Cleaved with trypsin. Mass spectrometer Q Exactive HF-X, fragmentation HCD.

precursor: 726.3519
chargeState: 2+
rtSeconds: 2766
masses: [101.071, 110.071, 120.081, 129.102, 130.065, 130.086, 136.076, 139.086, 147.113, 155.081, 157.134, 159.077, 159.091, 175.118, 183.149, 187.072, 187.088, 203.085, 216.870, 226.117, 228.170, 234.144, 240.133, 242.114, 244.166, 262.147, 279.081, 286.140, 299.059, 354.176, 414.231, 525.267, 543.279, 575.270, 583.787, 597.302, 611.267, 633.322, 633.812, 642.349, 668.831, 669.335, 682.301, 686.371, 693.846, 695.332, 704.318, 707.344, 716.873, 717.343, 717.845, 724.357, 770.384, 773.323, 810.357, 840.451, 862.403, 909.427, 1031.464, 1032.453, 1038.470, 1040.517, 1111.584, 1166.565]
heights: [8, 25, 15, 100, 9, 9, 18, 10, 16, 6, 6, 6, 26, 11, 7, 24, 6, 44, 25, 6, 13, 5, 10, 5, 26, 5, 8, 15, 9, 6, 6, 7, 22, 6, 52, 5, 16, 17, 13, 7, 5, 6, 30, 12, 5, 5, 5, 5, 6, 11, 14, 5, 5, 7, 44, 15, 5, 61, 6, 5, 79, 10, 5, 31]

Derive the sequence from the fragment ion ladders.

Precursor m/z = 726.3519, charge = 2+, neutral mass = 1450.689 Da.

From a start of water plus a proton (19.018), the y ions read from the C-terminal end:
y1 175.118: +156.100 = R
y2 262.147: +87.029 = S
y? 611.267: +349.120 = a gap, not read here
y? 682.301: +71.034 = A
y? 810.357: +128.056 = Q
y? 909.427: +99.070 = V
y? 1038.470: +129.043 = E
y? 1166.565: +128.095 = K
Subtract the last y ion from the whole peptide (MH+): 285.13 = a gap that could be E + R, or V + W

The b-ion series, read from the N-terminus, with a start of 1.007 (one proton):
b? 187.072: +186.065 = a gap that could be W, or A + D, or E + G
b? 286.140: +99.068 = V
b? 414.231: +128.091 = K
b? 543.279: +129.048 = E
b? 642.349: +99.070 = V

The steps fix [186.065 Da]VKEVQA[349.120 Da]SR, where a mass stands for residues that they leave open.

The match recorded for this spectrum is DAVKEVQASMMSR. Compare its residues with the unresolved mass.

186.065: DA, 186.064 by calculation
349.120: SMM, 349.113 by calculation
Peptide mass: 1450.691 Da (calculated).

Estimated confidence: 99%
Marked peaks:
ion	m/z
imm Q	101.071
a2	159.077
y1	175.118
b2	187.072
int(VK)	228.170
y2	262.147
b3	286.140
b4	414.231
b5-H2O	525.267
b5	543.279
y10-NH3^2	575.270
y10^2	583.787
y5	611.267
y11^2	633.322
b6	642.349
y12^2	668.831
y12^2 13C	669.335
y6	682.301
precursor-H2O^2	717.343
precursor-NH3^2	717.845
y7	810.357
y8	909.427
y9	1038.470
y10	1166.565